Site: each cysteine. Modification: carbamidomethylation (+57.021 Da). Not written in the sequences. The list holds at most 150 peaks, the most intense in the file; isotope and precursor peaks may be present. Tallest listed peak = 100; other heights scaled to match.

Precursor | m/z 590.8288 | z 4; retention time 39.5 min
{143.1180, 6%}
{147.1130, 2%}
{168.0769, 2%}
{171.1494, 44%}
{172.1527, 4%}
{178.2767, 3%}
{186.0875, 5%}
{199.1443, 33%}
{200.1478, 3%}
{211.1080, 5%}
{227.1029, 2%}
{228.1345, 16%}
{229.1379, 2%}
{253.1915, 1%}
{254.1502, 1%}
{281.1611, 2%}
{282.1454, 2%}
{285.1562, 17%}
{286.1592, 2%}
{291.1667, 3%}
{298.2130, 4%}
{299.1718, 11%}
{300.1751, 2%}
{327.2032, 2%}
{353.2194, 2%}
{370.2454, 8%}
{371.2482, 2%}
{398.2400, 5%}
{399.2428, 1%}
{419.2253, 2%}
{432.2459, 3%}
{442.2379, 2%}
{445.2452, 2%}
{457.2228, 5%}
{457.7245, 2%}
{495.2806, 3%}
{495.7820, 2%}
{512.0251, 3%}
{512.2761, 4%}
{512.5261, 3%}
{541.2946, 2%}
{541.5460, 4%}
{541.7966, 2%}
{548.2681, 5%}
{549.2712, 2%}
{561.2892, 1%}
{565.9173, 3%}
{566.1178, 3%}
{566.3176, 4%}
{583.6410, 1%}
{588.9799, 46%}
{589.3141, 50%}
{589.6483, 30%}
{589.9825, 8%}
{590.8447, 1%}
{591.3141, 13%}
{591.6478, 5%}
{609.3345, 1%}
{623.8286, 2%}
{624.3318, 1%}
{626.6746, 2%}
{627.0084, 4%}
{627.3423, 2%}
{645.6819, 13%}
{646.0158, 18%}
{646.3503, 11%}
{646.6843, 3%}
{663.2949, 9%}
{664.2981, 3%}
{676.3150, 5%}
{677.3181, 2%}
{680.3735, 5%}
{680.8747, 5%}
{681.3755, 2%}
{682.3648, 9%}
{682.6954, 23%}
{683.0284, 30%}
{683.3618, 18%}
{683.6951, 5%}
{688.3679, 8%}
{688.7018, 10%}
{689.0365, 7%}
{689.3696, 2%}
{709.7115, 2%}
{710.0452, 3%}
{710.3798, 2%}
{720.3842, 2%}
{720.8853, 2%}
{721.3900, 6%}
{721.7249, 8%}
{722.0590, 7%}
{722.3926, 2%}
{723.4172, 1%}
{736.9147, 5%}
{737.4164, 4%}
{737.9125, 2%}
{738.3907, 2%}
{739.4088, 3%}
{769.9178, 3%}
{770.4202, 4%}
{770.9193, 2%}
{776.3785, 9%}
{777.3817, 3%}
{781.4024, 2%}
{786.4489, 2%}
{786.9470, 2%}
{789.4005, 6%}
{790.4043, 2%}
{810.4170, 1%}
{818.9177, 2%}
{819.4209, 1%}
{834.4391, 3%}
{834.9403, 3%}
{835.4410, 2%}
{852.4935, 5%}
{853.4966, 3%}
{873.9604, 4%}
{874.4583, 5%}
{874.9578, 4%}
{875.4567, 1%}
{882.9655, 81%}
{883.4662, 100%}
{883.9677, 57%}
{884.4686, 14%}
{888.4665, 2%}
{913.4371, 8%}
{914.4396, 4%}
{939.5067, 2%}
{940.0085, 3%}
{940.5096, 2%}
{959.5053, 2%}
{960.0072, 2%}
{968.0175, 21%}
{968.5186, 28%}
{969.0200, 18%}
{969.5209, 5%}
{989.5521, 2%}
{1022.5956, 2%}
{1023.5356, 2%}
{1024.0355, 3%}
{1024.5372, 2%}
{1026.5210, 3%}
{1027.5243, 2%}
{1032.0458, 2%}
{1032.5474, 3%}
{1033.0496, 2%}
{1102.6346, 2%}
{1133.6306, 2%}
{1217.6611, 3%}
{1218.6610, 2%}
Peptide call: VVVQGIPEVSRAVIHIDEQSGK (confidence 99%)
Intensity explained: 76%; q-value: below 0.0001; Order taken from the database: S10-V13, S20-G21
Annotated peaks: 883.4662 -> y16 2+ M+1, 882.9655 -> y16 2+, 883.9677 -> y16 2+ M+2, 589.3141 -> y16 3+ M+1, 588.9799 -> y16 3+, 171.1494 -> a2, 199.1443 -> b2, 589.6483 -> y16 3+ M+2, 968.5186 -> y18 2+ M+1, 968.0175 -> y18 2+, 969.0200 -> y18 2+ M+2, 646.0158 -> y18 3+ M+1, 285.1562 -> VQG internal, 228.1345 -> VQ internal, 884.4686 -> y16 2+ M+3, 645.6819 -> y18 3+, 646.3503 -> y18 3+ M+2, 299.1718 -> QGI internal, 688.7018 -> y19 3+ M+1, 663.2949 -> y6, 776.3785 -> y7, 589.9825 -> y16 3+ M+3, 721.7249 -> y20 3+ M+1, 688.3679 -> y19 3+, 913.4371 -> y8, 722.0590 -> y20 3+ M+2, 689.0365 -> y19 3+ M+2, 721.3900 -> y20 3+, 874.4583 -> y16-NH3 2+, 548.2681 -> y5, 969.5209 -> y18 2+ M+3, 457.2228 -> y8 2+, 186.0875 -> QG internal, 398.2400 -> VQGI internal, 172.1527 -> a2 M+1, 914.4396 -> y8 M+1, 298.2130 -> b3, 874.9578 -> y16-NH3 2+ M+1, 627.0084 -> y17 3+ M+1, 873.9604 -> y16-H2O 2+, 541.5460 -> y20 4+ M+1, 770.4202 -> y14 2+ M+1, 646.6843 -> y18 3+ M+3, 834.9403 -> y15 2+ M+1, 769.9178 -> y14 2+, 1032.5474 -> y19 2+ M+1, 777.3817 -> y7 M+1, 1024.0355 -> y19-NH3 2+ M+1, 664.2981 -> y6 M+1, 200.1478 -> b2 M+1, 834.4391 -> y15 2+, 940.0085 -> y17 2+ M+1, 291.1667 -> y3, 1026.5210 -> y9, 689.3696 -> y19 3+ M+3, 286.1592 -> VQG internal M+1, 722.3926 -> y20 3+ M+3, 1024.5372 -> y19-NH3 2+ M+2, 1023.5356 -> y19-NH3 2+, 541.7966 -> y20 4+ M+2, 940.5096 -> y17 2+ M+2, 626.6746 -> y17 3+, 627.3423 -> y17 3+ M+2, 720.3842 -> y13 2+, 419.2253 -> y4, 939.5067 -> y17 2+, 1033.0496 -> y19 2+ M+2, 720.8853 -> y13 2+ M+1, 229.1379 -> VQ internal M+1, 147.1130 -> y1, 959.5053 -> y18-NH3 2+, 300.1751 -> QGI internal M+1, 1032.0458 -> y19 2+, 457.7245 -> y8 2+ M+1, 227.1029 -> PE internal, 541.2946 -> y20 4+, 835.4410 -> y15 2+ M+2, 770.9193 -> y14 2+ M+2, 549.2712 -> y5 M+1, 327.2032 -> VVQ internal, 1027.5243 -> y9 M+1, 960.0072 -> y18-NH3 2+ M+1, 875.4567 -> y16-NH3 2+ M+2, 399.2428 -> VQGI internal M+1

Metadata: Species listed for the study: Homo sapiens and Mus musculus. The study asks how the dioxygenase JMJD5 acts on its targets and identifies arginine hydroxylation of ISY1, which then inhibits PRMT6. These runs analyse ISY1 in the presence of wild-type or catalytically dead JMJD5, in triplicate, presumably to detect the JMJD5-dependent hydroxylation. The digestion used trypsin. Fragmentation was carried out by HCD, with Orbitrap Fusion Lumos as the instrument.